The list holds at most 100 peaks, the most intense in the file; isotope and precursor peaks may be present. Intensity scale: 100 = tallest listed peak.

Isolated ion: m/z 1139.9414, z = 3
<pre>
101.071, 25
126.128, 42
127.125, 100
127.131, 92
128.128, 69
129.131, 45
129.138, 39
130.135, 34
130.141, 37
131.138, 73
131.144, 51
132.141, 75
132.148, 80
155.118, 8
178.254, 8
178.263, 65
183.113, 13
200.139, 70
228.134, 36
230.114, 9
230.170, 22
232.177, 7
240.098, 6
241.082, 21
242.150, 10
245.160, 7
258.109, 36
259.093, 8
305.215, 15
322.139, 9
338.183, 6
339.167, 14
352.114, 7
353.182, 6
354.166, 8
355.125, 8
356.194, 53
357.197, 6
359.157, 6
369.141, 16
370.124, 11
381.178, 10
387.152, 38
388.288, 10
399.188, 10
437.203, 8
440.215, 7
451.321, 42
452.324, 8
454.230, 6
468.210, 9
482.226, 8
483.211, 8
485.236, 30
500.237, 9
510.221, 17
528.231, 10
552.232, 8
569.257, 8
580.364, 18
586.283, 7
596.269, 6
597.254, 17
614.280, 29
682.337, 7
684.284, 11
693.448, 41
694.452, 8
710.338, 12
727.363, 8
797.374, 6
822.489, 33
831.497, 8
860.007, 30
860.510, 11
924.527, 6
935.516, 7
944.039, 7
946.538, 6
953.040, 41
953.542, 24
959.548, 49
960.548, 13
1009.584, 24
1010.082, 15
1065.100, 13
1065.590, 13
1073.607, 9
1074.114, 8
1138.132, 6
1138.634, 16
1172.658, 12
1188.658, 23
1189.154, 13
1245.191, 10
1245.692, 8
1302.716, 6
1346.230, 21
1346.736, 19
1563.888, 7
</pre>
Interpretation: NLQEEISDLTEQLGEGGK(+304.21)NVHELEK(+304.21) (prob. 99%)
Molecular formula: C134[13C]14H243N35[15N]4O52; Monoisotopic mass: 3416.7920 Da; Precursor error: +3.0 ppm; Share of listed intensity explained: 84%; Backbone bonds with an ion: 21 of 24; Protein match: Myosin-6 (Myh6, Q02566); Position in protein: 1506-1530; Organism: Mus musculus
Fragment annotation:
101.071: imm. Q
126.128: tag reporter
127.125: tag reporter
127.131: tag reporter
128.128: tag reporter
129.131: tag reporter
129.138: tag reporter
130.135: tag reporter
130.141: tag reporter
131.138: tag reporter
131.144: tag reporter
132.141: tag reporter
132.148: tag reporter
200.139: a2
228.134: b2
230.114: internal QE-CO
240.098: internal QE-H2O
241.082: internal EE-H2O
242.150: internal LQ
258.109: internal QE
259.093: internal EE
305.215: cleaved tag
338.183: b3-H2O
339.167: b3-NH3
356.194: b3
357.197: b3 isotope
359.157: internal TEQ
369.141: internal QEE-H2O
387.152: internal QEE
451.321: y1
452.324: y1 isotope
468.210: b4-NH3
485.236: b4
500.237: internal LQEE
580.364: y2
586.283: a5
596.269: b5-H2O
597.254: b5-NH3
614.280: b5
693.448: y3
694.452: y3 isotope
710.338: b6-NH3
727.363: b6
797.374: b7-NH3
822.489: y4
831.497: y9^2+
860.007: y10^2+
860.510: y10^2+ isotope
924.527: y11^2+
944.039: y12-H2O^2+
953.040: y12^2+
953.542: y12^2+ isotope
959.548: y5
960.548: y5 isotope
1009.584: y13^2+
1010.082: y13^2+ isotope
1065.100: y14-NH3^2+
1073.607: y14^2+
1074.114: y14^2+ isotope
1138.132: y15^2+
1138.634: y15^2+ isotope
1172.658: y7
1188.658: y16^2+
1189.154: y16^2+ isotope
1245.191: y17^2+
1245.692: y17^2+ isotope
1302.716: y18^2+
1346.230: y19^2+
1346.736: y19^2+ isotope

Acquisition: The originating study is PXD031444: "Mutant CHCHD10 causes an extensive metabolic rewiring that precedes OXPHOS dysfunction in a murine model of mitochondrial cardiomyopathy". The biological material was derived from Mus musculus. Protease used: trypsin. The measurements used Orbitrap Fusion Lumos as the mass spectrometer and HCD for fragmentation.